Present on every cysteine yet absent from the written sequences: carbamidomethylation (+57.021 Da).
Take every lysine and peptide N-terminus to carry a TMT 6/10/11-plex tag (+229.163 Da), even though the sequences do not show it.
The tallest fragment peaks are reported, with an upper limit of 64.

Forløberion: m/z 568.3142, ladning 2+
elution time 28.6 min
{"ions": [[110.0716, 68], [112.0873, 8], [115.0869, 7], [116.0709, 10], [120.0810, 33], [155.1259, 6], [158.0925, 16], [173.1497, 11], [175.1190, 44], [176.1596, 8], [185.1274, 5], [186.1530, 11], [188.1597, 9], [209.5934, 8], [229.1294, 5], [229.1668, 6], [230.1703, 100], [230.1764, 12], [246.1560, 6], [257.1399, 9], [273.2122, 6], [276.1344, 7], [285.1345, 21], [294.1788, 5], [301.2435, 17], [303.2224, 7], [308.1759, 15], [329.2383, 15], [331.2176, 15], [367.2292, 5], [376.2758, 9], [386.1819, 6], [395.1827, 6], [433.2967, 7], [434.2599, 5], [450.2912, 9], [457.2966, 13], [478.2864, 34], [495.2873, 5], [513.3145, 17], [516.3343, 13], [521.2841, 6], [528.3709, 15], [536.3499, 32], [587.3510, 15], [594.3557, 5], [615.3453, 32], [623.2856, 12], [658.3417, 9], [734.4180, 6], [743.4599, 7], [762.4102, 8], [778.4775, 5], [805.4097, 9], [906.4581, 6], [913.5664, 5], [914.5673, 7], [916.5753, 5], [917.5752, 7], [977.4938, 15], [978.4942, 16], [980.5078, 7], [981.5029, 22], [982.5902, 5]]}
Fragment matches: immonium H at 110.0716; immonium R-17 at 112.0873; immonium F at 120.0810; y1-17 at 158.0925; y1 at 175.1190; y2-17 at 229.1294; tag ion at 230.1703; y2 at 246.1560; a1 at 303.2224; b1 at 331.2176; a2 at 450.2912; b2 at 478.2864; y4 at 521.2841; a3 at 587.3510; b3 at 615.3453; y5 at 658.3417; a4 at 734.4180; b4 at 762.4102; y6 at 805.4097
Ranked matches:
- TFHFQAR, 99%
Modifications: only the fixed ones
Formula: C50[13C]4H79N14[15N]O12
Bonds covered: 6 of 6
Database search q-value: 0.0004
Neutral mass: 1134.614 Da

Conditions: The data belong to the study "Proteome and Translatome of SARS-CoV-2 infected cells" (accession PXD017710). organism=Homo sapiens. Sample conditions: run type: fraction series; material: cells; fraction: 7. Proteolysis was carried out with trypsin. The measurements used Q Exactive HF as the mass spectrometer and HCD for fragmentation.